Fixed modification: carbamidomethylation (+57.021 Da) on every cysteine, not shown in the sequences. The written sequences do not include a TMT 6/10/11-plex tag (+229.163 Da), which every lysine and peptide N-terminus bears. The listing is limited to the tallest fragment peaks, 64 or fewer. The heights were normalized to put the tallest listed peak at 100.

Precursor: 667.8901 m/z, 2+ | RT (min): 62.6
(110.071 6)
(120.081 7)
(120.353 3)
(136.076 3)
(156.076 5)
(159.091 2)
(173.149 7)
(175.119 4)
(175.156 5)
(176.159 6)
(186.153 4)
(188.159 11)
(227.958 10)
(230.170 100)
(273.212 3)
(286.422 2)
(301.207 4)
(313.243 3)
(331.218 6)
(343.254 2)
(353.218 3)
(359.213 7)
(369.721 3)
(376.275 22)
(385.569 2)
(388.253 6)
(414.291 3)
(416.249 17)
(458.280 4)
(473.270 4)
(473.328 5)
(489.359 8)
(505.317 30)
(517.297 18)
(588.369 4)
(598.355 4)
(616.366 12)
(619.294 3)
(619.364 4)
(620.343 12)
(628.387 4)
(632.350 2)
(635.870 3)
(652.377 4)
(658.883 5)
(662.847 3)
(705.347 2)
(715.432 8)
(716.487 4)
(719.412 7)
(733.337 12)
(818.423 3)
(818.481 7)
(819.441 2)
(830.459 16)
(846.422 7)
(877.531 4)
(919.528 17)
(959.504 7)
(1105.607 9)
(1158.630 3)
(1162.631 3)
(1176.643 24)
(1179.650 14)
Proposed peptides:
  WTVVDEK - almost certain, 99%
Mods: only the fixed ones
Chemical formula: C56[13C]8H101N11[15N]2O17
Error: +0.7 ppm
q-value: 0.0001
Species: Drosophila melanogaster
Measured neutral mass: 1333.766 Da
Peak annotations: y1 (376.275), y2 (505.317), y3 (620.343), y4 (719.412), y5 (818.481), y6 (919.528), b1 (416.249), b2 (517.297), b3 (616.366), b4 (715.432), b5 (830.459), b6 (959.504), b3-H2O (598.355), a1 (388.253), a3 (588.369), precursor-H2O++ (658.883), imm. W (159.091), cleaved tag (230.170)

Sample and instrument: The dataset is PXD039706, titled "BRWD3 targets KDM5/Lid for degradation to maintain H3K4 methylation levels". The analysed material came from Drosophila melanogaster. The sample: material: embryos; time: 18-24 h after egg laying; extract: anti-HA immunoprecipitation; mixed conditions: BRWD3-HA IP and Oregon-R control IP, 3 replicates each. Proteins were proteolysed with trypsin. The instrument was Orbitrap Fusion, and the fragmentation method was HCD.